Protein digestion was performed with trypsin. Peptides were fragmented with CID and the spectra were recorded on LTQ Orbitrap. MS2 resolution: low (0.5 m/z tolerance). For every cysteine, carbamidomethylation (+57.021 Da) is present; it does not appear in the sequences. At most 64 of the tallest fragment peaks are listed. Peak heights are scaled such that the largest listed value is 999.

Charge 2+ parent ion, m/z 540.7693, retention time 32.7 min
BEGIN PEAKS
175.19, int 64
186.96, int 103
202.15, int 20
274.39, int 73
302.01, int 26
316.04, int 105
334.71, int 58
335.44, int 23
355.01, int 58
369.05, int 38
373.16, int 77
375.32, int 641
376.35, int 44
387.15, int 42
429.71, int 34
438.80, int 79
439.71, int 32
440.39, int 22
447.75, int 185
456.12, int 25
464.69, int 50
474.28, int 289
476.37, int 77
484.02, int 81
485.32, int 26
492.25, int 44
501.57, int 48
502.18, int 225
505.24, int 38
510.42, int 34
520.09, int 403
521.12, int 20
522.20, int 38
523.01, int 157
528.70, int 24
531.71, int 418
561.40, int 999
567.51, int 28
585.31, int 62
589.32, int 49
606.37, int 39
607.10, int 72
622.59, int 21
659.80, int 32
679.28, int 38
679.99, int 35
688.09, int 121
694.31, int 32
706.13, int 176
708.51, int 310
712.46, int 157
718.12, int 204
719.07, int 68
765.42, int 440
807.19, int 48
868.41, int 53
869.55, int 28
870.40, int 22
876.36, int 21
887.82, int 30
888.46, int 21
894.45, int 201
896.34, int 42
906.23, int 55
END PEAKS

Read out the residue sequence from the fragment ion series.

Precursor m/z 540.7693, charge 2+, neutral mass 1079.524 Da.

y series read C-terminus first; origin at water plus a proton (19.018):
y1 175.19: +156.17 = R
y3 375.32: +200.13 = possibly A + E, or L/I + S, or T + V (order not shown)
y4 474.28: +98.96 = V
y5 561.40: +87.12 = S
y6 708.51: +147.11 = F
y7 765.42: +56.91 = G
y8 894.45: +129.03 = E
Difference between MH+ and the last y ion: 186.08 = possibly W, or A + D, or E + G, or S + V (order not shown)

Starting from a proton (1.007), the b series reads from the N-terminus:
b? 186.96: +185.95 = possibly W, or A + D, or E + G, or S + V (order not shown)
b? 316.04: +129.08 = E
b? 373.16: +57.12 = G
b? 520.09: +146.93 = F
b? 607.10: +87.01 = S
b? 706.13: +99.03 = V
How far from the last b ion to MH+ minus water? 356.39 = an open gap

Sequence with mass gaps: {185.95}EGFSV{200.13}R.

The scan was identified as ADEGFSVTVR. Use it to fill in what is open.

AD accounts for the 185.95 gap (calc. 186.064).
TV accounts for the 200.13 gap (calc. 200.116).
Whole peptide: calculated 1079.525 Da, measured 1079.524.

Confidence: 0.99
Peak annotations:
mz,ion
175.19,y1
186.96,b2
316.04,b3
373.16,b4
375.32,y3
376.35,y3 iso1
447.75,y8^2+
474.28,y4
502.18,b5-H2O
520.09,b5
521.12,b5 iso1
531.71,prec-H2O^2+
561.40,y5
589.32,b6-H2O
607.10,b6
688.09,b7-H2O
706.13,b7
708.51,y6
765.42,y7
876.36,y8-H2O
888.46,b9-H2O
894.45,y8